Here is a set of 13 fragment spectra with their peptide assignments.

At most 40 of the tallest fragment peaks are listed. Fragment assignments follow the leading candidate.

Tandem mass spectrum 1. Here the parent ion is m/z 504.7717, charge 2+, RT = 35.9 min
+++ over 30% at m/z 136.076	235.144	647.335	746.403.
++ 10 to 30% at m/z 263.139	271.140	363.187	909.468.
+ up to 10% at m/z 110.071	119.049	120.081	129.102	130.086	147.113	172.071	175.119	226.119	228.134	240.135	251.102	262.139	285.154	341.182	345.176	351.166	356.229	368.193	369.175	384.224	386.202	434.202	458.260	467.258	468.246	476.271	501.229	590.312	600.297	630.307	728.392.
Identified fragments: 147.11 (y1) | 262.14 (y2) | 363.19 (y3) | 476.27 (y4) | 590.31 (y5) | 647.34 (y6) | 746.40 (y7) | 909.47 (y8) | 263.14 (b2) | 129.10 (y1-H2O) | 130.09 (y1-NH3) | 345.18 (y3-H2O) | 458.26 (y4-H2O) | 630.31 (y6-NH3) | 728.39 (y7-H2O) | 235.14 (a2) | 172.07 (internal-GN) | 228.13 (internal-NL) | 271.14 (internal-VGN) | 285.15 (internal-GNL) | 384.22 (internal-VGNL) | 386.20 (internal-GNLT) | 434.20 (internal-YVGN) | 136.08 (imm(Y))
Candidate: VYVGNLTDK
Estimated confidence: 0.99
Alternative assignments: nothing close
Formula: C45H73N11O15; Calculated monoisotopic mass: 1007.5288 Da; Precursor error: +0.1 ppm; Explained intensity: 91%; Bond coverage: 8 of 8; Source protein: RNA-binding protein Rsf1 (Rsf1, Q24491); Measured neutral mass: 1007.529 Da; Order not fixed by the main ion series: none

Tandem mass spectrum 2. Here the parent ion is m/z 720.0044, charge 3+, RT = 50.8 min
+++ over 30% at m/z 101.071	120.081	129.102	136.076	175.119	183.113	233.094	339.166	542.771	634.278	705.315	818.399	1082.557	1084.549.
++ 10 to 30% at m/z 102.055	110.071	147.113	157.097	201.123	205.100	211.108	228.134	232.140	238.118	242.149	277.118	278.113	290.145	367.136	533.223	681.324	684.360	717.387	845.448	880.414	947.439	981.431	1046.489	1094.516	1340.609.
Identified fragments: 175.12 (y1) | 290.15 (y2) | 634.28 (y5) | 705.32 (y6) | 818.40 (y7) | 947.44 (y8) | 1094.52 (y9) | 880.41 (b8) | 1340.61 (b12) | 1046.49 (b10-H2O) | 367.14 (internal-HND) | 102.06 (imm(E)) | 110.07 (imm(H)) | 120.08 (imm(F))
Candidate: VSDIVHNDPSFEIATNEDR
Estimated confidence: 0.99
Alternative assignments: nothing close
Formula: C91H140N26O35; Calculated monoisotopic mass: 2156.9974 Da; Precursor error: -2.8 ppm; Explained intensity: 38%; Bond coverage: 8 of 18; Source protein: Rabaptin-5-associated exchange factor for Rab5 (Rabex-5, Q9W0H9); Measured neutral mass: 2156.991 Da; Order not fixed by the main ion series: V1-D8, P9-S10, T15-E17

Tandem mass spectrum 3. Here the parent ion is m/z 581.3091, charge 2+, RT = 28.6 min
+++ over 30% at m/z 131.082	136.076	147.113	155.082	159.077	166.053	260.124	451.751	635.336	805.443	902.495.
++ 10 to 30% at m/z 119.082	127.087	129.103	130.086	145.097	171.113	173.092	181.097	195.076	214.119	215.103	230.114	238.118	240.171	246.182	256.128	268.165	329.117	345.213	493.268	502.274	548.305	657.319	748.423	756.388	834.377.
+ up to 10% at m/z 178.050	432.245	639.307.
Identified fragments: 147.11 (y1) | 246.18 (y2) | 548.31 (y6) | 635.34 (y7) | 748.42 (y8) | 805.44 (y9) | 902.50 (y10) | 451.75 (y10 2+) | 502.27 (y11 2+) | 159.08 (b2) | 260.12 (b3) | 129.10 (y1-H2O) | 130.09 (y1-NH3) | 493.27 (y11-H2O 2+) | 131.08 (a2) | 127.09 (internal-PG-CO) | 145.10 (internal-AT-CO) | 155.08 (internal-PG) | 171.11 (internal-GI) | 173.09 (internal-AT) | 238.12 (internal-TPG-H2O) | 256.13 (internal-TPG) | 268.17 (internal-PGI)
Candidate: SATPGISGSSAVK
Estimated confidence: 0.99
Alternative assignments: nothing close
Formula: C48H84N14O19; Calculated monoisotopic mass: 1160.6037 Da; Precursor error: -0.1 ppm; Explained intensity: 74%; Bond coverage: 8 of 12; Source protein: Lamin-C (LamC, Q03427); Measured neutral mass: 1160.604 Da; Order not fixed by the main ion series: S1-A2, G8-A11

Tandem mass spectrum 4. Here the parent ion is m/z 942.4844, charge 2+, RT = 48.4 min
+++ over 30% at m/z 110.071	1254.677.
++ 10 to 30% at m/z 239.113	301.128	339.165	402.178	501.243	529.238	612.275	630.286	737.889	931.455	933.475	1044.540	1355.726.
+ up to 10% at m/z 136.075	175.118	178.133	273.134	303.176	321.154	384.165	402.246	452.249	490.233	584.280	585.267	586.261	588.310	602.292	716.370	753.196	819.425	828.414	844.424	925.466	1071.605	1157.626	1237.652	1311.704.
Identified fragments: 175.12 (y1) | 303.18 (y3) | 402.25 (y4) | 588.31 (y6) | 716.37 (y7) | 844.42 (y8) | 931.46 (y9) | 1044.54 (y10) | 1157.63 (y11) | 1254.68 (y12) | 1355.73 (y13) | 529.24 (b4) | 630.29 (b5) | 1237.65 (y12-NH3) | 737.89 (y14-H2O 2+) | 819.43 (y15-H2O 2+) | 612.28 (b5-H2O) | 501.24 (a4) | 602.29 (a5) | 933.48 (parent-H2O 2+) | 239.11 (internal-HT) | 273.13 (internal-YH-CO) | 301.13 (internal-YH) | 384.17 (internal-YHT-H2O) | 402.18 (internal-YHT) | 110.07 (imm(H)) | 136.08 (imm(Y))
Candidate: LDYHTPIISQQGEVAGR
Estimated confidence: 0.99
Alternative assignments: nothing close
Formula: C82H130N24O27; Calculated monoisotopic mass: 1882.9537 Da; Precursor error: +0.3 ppm; Explained intensity: 87%; Bond coverage: 11 of 16; Measured neutral mass: 1882.954 Da; Order not fixed by the main ion series: L1-H4, G12-E13, A15-G16

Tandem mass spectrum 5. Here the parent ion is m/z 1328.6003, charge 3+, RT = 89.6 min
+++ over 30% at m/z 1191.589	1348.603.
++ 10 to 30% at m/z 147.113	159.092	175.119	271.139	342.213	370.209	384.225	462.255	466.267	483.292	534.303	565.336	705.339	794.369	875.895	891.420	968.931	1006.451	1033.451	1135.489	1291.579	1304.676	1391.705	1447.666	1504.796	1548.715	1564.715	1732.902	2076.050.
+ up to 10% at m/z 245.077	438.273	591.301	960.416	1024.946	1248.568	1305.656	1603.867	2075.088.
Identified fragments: 147.11 (y1) | 462.26 (y4) | 591.30 (y5) | 705.34 (y6) | 1006.45 (y8) | 1135.49 (y9) | 1291.58 (y11) | 1348.60 (y12) | 1447.67 (y13) | 1548.72 (y14) | 794.37 (b7) | 891.42 (b8) | 1248.57 (b11) | 1564.72 (b14) | 875.90 (b15 2+) | 968.93 (b17 2+) | 1033.45 (b18 2+) | 960.42 (b17-NH3 2+) | 1024.95 (b18-NH3 2+) | 245.08 (internal-DE) | 159.09 (imm(W))
Candidate: IEEAVDHPVEETTNWADEVAAETVGGVEDWNEDTVK
Estimated confidence: 0.90
Alternative assignments: nothing close
Formula: C171H255N43O67; Calculated monoisotopic mass: 3982.7868 Da; Precursor error: -2.0 ppm; Explained intensity: 51%; Bond coverage: 17 of 35; Measured neutral mass: 3982.779 Da; Order not fixed by the main ion series: I1-H7, V9-E11, T12-N14, A16-D17, V19-E22, G26-V27, D29-W30, D33-V35

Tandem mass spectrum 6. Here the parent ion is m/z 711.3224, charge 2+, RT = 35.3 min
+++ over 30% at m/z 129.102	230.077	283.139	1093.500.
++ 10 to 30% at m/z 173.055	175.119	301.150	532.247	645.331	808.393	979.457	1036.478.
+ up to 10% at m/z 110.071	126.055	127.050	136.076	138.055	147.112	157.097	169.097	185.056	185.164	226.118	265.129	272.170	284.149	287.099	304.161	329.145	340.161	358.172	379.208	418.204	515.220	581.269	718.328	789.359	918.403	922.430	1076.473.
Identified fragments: 175.12 (y1) | 304.16 (y2) | 418.20 (y3) | 532.25 (y4) | 645.33 (y5) | 808.39 (y6) | 922.43 (y7) | 979.46 (y8) | 1036.48 (y9) | 1093.50 (y10) | 173.06 (b2) | 230.08 (b3) | 329.15 (b4) | 515.22 (y4-NH3) | 1076.47 (y10-NH3) | 301.15 (a4) | 129.10 (internal-GV-CO) | 157.10 (internal-GV) | 136.08 (imm(Y))
Candidate: GDGVGGGNYLNNER
Estimated confidence: 0.99
Alternative assignments: nothing close
Formula: C57H88N20O23; Calculated monoisotopic mass: 1420.6331 Da; Precursor error: -2.0 ppm; Explained intensity: 69%; Bond coverage: 12 of 13; Source protein: Splicing factor U2af 38 kDa subunit (U2af38, Q94535); Measured neutral mass: 1420.630 Da; Order not fixed by the main ion series: G1-D2

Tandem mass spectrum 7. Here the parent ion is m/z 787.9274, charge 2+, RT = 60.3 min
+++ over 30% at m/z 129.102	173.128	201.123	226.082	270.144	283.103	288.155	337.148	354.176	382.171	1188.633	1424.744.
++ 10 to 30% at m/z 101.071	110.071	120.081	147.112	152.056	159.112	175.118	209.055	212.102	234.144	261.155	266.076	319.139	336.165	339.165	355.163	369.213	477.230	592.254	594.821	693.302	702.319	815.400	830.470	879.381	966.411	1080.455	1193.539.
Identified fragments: 147.11 (y1) | 261.16 (y2) | 830.47 (y7) | 1188.63 (y10) | 594.82 (y10 2+) | 201.12 (b2) | 288.16 (b3) | 129.10 (y1-H2O) | 270.14 (b3-H2O) | 369.21 (b4-H2O) | 173.13 (a2) | 212.10 (internal-PN) | 702.32 (internal-PNFSQQ) | 101.07 (imm(Q)) | 120.08 (imm(F))
Candidate: TVSVPNFSQQLINK
Estimated confidence: 0.90
Alternative assignments: nothing close
Formula: C70H115N19O22; Calculated monoisotopic mass: 1573.8464 Da; Precursor error: -3.9 ppm; Explained intensity: 45%; Bond coverage: 6 of 13; Source protein: Kinesin-73 (Khc-73, O01349); Measured neutral mass: 1573.840 Da; Order not fixed by the main ion series: T1-V2, P5-F7, S8-I12

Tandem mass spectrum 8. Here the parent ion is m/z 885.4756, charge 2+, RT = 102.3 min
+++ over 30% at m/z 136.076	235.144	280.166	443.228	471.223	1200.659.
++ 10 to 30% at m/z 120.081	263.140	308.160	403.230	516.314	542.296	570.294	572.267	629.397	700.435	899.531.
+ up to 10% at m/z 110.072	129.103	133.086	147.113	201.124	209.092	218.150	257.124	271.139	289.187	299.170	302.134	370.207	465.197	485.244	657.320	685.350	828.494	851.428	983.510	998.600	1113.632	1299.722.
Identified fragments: 147.11 (y1) | 218.15 (y2) | 289.19 (y3) | 403.23 (y4) | 516.31 (y5) | 629.40 (y6) | 700.44 (y7) | 828.49 (y8) | 899.53 (y9) | 998.60 (y10) | 1113.63 (y11) | 1200.66 (y12) | 1299.72 (y13) | 209.09 (b2) | 308.16 (b3) | 471.22 (b4) | 570.29 (b5) | 657.32 (b6) | 129.10 (y1-H2O) | 201.12 (y2-NH3) | 280.17 (a3) | 443.23 (a4) | 542.30 (a5) | 235.14 (internal-VY-CO) | 257.12 (internal-NAA) | 263.14 (internal-VY) | 271.14 (internal-AQA) | 299.17 (internal-VAQ) | 302.13 (internal-VSD) | 370.21 (internal-VAQA) | 465.20 (internal-YVSD) | 136.08 (imm(Y))
Candidate: [Gln->pyro-Glu]-QPVYVSDVAQAIINAAK
Estimated confidence: 0.99
Alternative assignments: nothing close
Formula: C80H128N20O25; Calculated monoisotopic mass: 1768.9359 Da; Precursor error: +0.4 ppm; Explained intensity: 90%; Bond coverage: 15 of 16; Measured neutral mass: 1768.937 Da; Order not fixed by the main ion series: Q1-P2

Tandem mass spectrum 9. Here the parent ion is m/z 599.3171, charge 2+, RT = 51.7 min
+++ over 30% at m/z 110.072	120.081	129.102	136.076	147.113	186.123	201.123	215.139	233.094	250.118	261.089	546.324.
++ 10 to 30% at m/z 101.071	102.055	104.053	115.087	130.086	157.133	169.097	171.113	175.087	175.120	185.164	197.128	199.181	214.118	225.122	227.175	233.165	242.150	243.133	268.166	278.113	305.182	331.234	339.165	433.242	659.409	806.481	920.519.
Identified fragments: 147.11 (y1) | 305.18 (y3) | 433.24 (y4) | 546.32 (y5) | 659.41 (y6) | 806.48 (y7) | 920.52 (y8) | 278.11 (b2) | 129.10 (y1-H2O) | 130.09 (y1-NH3) | 201.12 (y2-NH3) | 261.09 (b2-NH3) | 250.12 (a2) | 199.18 (internal-II-CO) | 227.18 (internal-II) | 242.15 (internal-IQ) | 101.07 (imm(Q)) | 120.08 (imm(F)) | 136.08 (imm(Y))
Candidate: NYNFIIQSAK
Estimated confidence: 0.99
Alternative assignments: nothing close
Formula: C55H84N14O16; Calculated monoisotopic mass: 1196.6190 Da; Precursor error: +0.6 ppm; Explained intensity: 59%; Bond coverage: 7 of 9; Source protein: Inhibitor of nuclear factor kappa-B kinase subunit beta (IKKbeta, Q9VEZ5); Measured neutral mass: 1196.620 Da; Order not fixed by the main ion series: N1-Y2, S8-A9

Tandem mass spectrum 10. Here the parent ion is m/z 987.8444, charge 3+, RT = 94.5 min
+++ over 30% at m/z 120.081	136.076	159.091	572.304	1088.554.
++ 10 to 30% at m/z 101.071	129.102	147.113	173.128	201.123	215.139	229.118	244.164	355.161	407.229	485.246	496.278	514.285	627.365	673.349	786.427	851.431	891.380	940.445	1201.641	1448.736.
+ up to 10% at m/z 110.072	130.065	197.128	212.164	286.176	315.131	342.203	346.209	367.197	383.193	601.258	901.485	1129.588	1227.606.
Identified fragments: 147.11 (y1) | 346.21 (y3) | 572.30 (y5) | 673.35 (y6) | 786.43 (y7) | 1088.55 (y10) | 1201.64 (y11) | 229.12 (b2) | 342.20 (b3) | 514.29 (b5) | 627.37 (b6) | 1227.61 (b12) | 129.10 (y1-H2O) | 485.25 (y9-H2O 2+) | 496.28 (b5-H2O) | 201.12 (a2) | 197.13 (internal-IT-H2O) | 215.14 (internal-IT) | 286.18 (internal-ITA) | 315.13 (internal-AQD) | 355.16 (internal-PEQ) | 101.07 (imm(Q)) | 136.08 (imm(Y)) | 159.09 (imm(W))
Candidate: EVITALSAQDQAWYALLTSNLTPEQAK
Estimated confidence: 0.90
Alternative assignments: nothing close
Formula: C132H209N33O44; Calculated monoisotopic mass: 2960.5131 Da; Precursor error: -0.6 ppm; Explained intensity: 74%; Bond coverage: 12 of 26; Source protein: GH01576p (msk, Q86NK4); Measured neutral mass: 2960.511 Da; Order not fixed by the main ion series: E1-V2, T4-A5, S7-A12, W13-L16, T18-N20, P23-E24, Q25-A26

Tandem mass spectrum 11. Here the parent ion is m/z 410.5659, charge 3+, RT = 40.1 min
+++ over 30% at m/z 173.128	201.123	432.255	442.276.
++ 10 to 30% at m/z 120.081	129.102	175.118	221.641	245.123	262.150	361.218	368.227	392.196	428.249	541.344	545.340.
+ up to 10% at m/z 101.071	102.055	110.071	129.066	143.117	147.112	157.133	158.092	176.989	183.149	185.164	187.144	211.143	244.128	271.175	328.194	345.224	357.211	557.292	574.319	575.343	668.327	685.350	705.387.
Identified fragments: 175.12 (y1) | 262.15 (y2) | 361.22 (y3) | 432.26 (y4) | 545.34 (y5) | 244.13 (b2) | 357.21 (b3) | 428.25 (b4) | 557.29 (b5) | 685.35 (b6) | 158.09 (y1-NH3) | 245.12 (y2-NH3) | 328.19 (y6-H2O 2+) | 668.33 (b6-NH3) | 101.07 (imm(Q)) | 102.06 (imm(E))
Candidate: KDLAEQLAVSR
Estimated confidence: 0.99
Alternative assignments: nothing close
Formula: C52H92N16O18; Calculated monoisotopic mass: 1228.6776 Da; Precursor error: -1.4 ppm; Explained intensity: 34%; Bond coverage: 9 of 10; Measured neutral mass: 1228.676 Da; Order not fixed by the main ion series: K1-D2

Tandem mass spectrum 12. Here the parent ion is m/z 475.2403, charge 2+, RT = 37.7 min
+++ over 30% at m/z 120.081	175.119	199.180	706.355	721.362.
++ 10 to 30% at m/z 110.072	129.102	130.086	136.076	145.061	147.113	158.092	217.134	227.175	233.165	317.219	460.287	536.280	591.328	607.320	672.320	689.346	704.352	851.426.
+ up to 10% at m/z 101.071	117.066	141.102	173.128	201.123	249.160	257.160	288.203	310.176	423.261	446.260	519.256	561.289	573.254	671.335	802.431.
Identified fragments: 175.12 (y1) | 460.29 (y4) | 591.33 (y5) | 706.36 (y6) | 145.06 (b2) | 158.09 (y1-NH3) | 257.16 (y2-NH3) | 117.07 (a2)
Candidate: SGVDMSVVR
Estimated confidence: 0.99
Alternative assignments: nothing close
Formula: C38H68N12O14S; Calculated monoisotopic mass: 948.4699 Da; Precursor error: -4.0 ppm; Explained intensity: 22%; Bond coverage: 5 of 8; Source protein: 3-hydroxy-3-methylglutaryl-coenzyme A reductase (Hmgcr, P14773); Measured neutral mass: 948.466 Da; Order not fixed by the main ion series: S1-G2, S6-V8

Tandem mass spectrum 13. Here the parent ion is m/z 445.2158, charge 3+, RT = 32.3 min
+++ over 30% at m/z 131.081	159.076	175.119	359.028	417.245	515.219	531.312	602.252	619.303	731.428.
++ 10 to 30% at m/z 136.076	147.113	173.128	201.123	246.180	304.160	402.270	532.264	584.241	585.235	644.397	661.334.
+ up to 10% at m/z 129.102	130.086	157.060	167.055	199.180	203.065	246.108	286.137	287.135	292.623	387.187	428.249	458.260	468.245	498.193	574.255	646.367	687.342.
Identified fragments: 175.12 (y1) | 304.16 (y2) | 417.25 (y3) | 619.30 (y5) | 515.22 (b4) | 602.25 (b5) | 287.14 (y2-NH3) | 498.19 (b4-NH3) | 584.24 (b5-H2O) | 292.62 (b5-H2O 2+) | 574.26 (a5) | 173.13 (internal-SI-CO) | 201.12 (internal-SI) | 203.07 (internal-DS)
Candidate: QRDDSISDIER
Estimated confidence: 0.99
Alternative assignments: nothing close
Formula: C52H88N18O23; Calculated monoisotopic mass: 1332.6270 Da; Precursor error: -1.0 ppm; Explained intensity: 44%; Bond coverage: 6 of 10; Source protein: IP09819p (Dmel\CG15602, Q4QQ70); Measured neutral mass: 1332.626 Da; Order not fixed by the main ion series: Q1-D4, S7-D8

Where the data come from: Derived from Drosophila melanogaster. The digesting enzyme was trypsin. Acquired on Q Exactive with HCD.